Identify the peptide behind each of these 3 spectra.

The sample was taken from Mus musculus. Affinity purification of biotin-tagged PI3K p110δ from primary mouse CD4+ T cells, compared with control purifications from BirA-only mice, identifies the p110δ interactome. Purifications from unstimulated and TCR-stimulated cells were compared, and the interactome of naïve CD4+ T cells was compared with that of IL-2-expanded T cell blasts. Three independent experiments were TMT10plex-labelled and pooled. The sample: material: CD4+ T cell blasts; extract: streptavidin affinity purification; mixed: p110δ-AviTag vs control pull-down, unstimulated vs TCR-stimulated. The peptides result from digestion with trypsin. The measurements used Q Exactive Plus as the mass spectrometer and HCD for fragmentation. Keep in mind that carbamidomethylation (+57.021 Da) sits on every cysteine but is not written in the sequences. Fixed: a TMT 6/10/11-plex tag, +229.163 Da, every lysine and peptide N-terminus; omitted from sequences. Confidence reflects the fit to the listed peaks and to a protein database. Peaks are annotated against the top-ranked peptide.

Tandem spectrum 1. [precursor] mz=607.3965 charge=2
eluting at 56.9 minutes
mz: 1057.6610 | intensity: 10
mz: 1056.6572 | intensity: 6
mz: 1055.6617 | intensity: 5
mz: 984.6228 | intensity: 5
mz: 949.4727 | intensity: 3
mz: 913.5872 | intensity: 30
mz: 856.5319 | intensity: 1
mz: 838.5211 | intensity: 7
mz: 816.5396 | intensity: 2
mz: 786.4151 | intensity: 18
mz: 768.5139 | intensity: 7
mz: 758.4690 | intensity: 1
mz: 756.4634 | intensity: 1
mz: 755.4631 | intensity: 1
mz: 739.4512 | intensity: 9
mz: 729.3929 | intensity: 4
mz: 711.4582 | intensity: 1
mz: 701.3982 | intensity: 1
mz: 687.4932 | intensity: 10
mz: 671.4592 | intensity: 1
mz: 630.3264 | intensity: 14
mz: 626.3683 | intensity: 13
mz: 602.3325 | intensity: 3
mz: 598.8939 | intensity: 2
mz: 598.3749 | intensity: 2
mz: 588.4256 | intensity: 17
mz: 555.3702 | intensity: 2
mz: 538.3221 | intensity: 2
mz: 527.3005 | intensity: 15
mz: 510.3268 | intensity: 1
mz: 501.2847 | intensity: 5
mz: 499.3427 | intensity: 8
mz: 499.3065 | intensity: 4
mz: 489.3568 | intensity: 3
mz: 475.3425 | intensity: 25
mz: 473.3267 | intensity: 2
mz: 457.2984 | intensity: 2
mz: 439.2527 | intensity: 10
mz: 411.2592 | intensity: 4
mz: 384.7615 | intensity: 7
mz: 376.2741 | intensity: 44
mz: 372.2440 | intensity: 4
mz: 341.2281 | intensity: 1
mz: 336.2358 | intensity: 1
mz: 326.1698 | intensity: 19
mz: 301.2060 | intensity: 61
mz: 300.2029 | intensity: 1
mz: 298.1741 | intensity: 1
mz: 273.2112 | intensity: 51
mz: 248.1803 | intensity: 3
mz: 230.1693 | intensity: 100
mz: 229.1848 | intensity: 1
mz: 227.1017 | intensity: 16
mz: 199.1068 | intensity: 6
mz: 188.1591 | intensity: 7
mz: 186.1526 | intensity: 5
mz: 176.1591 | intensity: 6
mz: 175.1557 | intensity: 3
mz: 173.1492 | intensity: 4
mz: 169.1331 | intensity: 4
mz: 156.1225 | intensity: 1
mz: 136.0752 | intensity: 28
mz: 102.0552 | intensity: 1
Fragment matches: 376.2741 [y_1] | 475.3425 [y_2] | 588.4256 [y_3] | 687.4932 [y_4] | 816.5396 [y_5] | 913.5872 [y_6] | 457.2984 [y_6^2] | 301.2060 [b_1] | 527.3005 [b_3] | 626.3683 [b_4] | 739.4512 [b_5] | 838.5211 [b_6] | 273.2112 [a_1] | 499.3065 [a_3] | 598.3749 [a_4] | 711.4582 [a_5] | 199.1068 [int(PE-CO)] | 227.1017 [int(PE)] | 326.1698 [int(PEV)] | 439.2527 [int(PEVL)] | 538.3221 [int(PEVLV)] | 102.0552 [imm. E] | 230.1693 [tag ion]
Candidate: APEVLVK (confidence 0.99)

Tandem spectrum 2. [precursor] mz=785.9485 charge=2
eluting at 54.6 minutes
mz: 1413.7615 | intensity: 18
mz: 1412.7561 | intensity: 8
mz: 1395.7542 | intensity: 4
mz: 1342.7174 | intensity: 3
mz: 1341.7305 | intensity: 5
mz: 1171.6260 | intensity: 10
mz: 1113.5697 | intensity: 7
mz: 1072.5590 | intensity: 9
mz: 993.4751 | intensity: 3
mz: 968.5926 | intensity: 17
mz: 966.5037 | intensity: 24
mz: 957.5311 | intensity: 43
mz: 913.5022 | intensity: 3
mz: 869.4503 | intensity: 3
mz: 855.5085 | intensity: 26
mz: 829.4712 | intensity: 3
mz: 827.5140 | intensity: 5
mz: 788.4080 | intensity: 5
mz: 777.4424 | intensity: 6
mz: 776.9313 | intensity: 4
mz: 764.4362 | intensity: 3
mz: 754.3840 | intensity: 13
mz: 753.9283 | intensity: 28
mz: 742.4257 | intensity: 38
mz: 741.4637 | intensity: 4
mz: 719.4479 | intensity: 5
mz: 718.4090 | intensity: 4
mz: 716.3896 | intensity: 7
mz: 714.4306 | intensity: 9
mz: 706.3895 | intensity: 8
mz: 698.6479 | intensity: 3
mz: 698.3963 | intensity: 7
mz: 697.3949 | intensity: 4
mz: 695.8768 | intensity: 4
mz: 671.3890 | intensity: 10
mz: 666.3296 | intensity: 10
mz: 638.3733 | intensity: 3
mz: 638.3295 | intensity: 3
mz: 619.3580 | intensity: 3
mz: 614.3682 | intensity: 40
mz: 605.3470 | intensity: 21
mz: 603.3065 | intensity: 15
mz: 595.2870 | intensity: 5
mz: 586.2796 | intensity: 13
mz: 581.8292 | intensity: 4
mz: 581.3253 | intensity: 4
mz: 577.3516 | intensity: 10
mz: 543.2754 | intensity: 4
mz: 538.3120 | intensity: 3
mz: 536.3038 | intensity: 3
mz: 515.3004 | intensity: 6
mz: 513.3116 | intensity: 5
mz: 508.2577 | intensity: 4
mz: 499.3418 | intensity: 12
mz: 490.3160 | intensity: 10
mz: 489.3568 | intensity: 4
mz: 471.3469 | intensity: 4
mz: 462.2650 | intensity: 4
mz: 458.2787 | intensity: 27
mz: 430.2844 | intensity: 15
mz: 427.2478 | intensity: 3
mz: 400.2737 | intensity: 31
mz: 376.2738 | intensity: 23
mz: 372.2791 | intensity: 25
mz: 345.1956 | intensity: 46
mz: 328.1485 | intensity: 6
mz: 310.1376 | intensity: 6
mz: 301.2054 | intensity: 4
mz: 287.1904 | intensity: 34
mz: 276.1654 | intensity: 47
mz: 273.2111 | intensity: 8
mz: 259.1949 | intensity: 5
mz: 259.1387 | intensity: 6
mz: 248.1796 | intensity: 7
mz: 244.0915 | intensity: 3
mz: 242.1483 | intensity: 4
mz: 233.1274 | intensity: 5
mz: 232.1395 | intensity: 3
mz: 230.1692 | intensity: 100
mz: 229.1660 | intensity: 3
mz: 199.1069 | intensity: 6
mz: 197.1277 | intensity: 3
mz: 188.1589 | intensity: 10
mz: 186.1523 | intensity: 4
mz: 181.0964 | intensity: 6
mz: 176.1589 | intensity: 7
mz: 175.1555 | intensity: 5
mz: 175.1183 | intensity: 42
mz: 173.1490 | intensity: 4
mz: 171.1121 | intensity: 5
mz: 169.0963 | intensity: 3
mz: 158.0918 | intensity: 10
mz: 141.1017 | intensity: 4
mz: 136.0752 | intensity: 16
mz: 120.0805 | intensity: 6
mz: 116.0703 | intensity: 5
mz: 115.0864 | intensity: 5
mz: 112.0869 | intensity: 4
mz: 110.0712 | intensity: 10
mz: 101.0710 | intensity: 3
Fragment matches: 175.1183 [y_1] | 276.1654 [y_2] | 603.3065 [y_5] | 716.3896 [y_6] | 829.4712 [y_7] | 957.5311 [y_9] | 1072.5590 [y_10] | 1171.6260 [y_11] | 287.1904 [b_1] | 400.2737 [b_2] | 499.3418 [b_3] | 614.3682 [b_4] | 671.3890 [b_5] | 742.4257 [b_6] | 855.5085 [b_7] | 968.5926 [b_8] | 158.0918 [y_1-NH3] | 259.1387 [y_2-NH3] | 586.2796 [y_5-NH3] | 259.1949 [a_1] | 372.2791 [a_2] | 471.3469 [a_3] | 714.4306 [a_6] | 827.5140 [a_7] | 777.4424 [precursor-NH3^2] | 171.1121 [int(PT-CO)] | 181.0964 [int(PT-H2O)] | 199.1069 [int(PT)] | 242.1483 [int(GAI)] | 244.0915 [int(DGA)] | 310.1376 [int(PTE-H2O)] | 328.1485 [int(PTE)] | 112.0869 [imm. R-NH3] | 230.1692 [tag ion]
Candidate: GIVDGAILPTETR (confidence 0.99)

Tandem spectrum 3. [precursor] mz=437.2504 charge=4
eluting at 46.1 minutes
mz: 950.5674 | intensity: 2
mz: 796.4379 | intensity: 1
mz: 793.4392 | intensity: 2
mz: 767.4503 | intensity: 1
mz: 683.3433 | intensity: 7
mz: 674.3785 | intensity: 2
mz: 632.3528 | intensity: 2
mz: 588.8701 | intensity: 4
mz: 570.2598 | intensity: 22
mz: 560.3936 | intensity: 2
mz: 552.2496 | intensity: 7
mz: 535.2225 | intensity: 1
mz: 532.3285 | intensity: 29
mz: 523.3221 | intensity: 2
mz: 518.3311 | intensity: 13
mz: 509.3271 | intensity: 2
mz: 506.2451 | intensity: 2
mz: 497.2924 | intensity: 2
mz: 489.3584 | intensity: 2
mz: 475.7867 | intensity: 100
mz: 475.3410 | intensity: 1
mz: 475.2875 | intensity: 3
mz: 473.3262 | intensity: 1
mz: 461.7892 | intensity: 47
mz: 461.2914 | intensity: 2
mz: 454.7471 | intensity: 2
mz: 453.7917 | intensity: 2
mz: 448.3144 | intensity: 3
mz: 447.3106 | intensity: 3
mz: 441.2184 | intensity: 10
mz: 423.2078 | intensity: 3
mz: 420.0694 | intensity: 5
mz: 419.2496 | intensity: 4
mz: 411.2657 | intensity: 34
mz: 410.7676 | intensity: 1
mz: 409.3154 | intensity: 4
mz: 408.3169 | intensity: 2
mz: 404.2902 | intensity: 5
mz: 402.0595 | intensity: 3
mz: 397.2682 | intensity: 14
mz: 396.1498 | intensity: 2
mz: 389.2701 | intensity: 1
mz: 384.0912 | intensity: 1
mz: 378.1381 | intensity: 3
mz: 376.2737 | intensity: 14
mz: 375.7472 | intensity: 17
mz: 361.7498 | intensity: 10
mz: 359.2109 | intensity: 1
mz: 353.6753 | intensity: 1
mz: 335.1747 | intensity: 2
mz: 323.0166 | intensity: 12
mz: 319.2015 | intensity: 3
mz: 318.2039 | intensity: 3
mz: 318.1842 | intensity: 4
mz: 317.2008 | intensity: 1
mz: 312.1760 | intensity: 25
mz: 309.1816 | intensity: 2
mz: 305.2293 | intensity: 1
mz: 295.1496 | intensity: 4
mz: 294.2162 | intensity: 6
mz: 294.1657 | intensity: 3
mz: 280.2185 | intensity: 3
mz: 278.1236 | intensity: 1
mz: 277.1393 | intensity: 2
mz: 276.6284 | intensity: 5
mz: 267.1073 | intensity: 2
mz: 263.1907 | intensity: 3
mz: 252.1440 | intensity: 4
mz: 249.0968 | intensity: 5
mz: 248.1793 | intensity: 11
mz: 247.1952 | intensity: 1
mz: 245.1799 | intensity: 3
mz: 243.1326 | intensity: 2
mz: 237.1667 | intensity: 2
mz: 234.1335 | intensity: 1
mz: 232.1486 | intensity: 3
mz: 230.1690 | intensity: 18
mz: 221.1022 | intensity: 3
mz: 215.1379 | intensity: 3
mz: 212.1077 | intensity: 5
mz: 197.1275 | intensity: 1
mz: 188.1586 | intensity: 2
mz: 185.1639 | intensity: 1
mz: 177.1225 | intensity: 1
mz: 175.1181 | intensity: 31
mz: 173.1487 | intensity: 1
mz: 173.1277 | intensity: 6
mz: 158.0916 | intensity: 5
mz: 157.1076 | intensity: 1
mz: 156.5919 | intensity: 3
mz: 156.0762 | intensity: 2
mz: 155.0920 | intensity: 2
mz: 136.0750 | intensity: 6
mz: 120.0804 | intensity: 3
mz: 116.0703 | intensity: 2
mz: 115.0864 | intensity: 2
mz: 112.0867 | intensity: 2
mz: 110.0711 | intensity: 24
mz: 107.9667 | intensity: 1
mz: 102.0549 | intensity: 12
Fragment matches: 175.1181 [y_1] | 312.1760 [y_2] | 156.5919 [y_2^2] | 441.2184 [y_3] | 570.2598 [y_4] | 683.3433 [y_5] | 294.2162 [b_1^2] | 375.7472 [b_2^2] | 411.2657 [b_3^2] | 950.5674 [b_4] | 475.7867 [b_4^2] | 532.3285 [b_5^2] | 588.8701 [b_6^2] | 157.1076 [y_1-H2O] | 158.0916 [y_1-NH3] | 294.1657 [y_2-H2O] | 295.1496 [y_2-NH3] | 423.2078 [y_3-H2O] | 212.1077 [y_3-H2O^2] | 552.2496 [y_4-H2O] | 276.6284 [y_4-H2O^2] | 523.3221 [b_5-H2O^2] | 215.1379 [int(EL-CO)] | 243.1326 [int(EL)] | 249.0968 [int(EH-H2O)] | 267.1073 [int(EH)] | 378.1381 [int(EEH-H2O)] | 396.1498 [int(EEH)] | 102.0549 [imm. E] | 110.0711 [imm. H] | 112.0867 [imm. R-NH3] | 136.0750 [imm. Y] | 230.1690 [tag ion]
Candidate: KYAELLEEHR (confidence 0.99)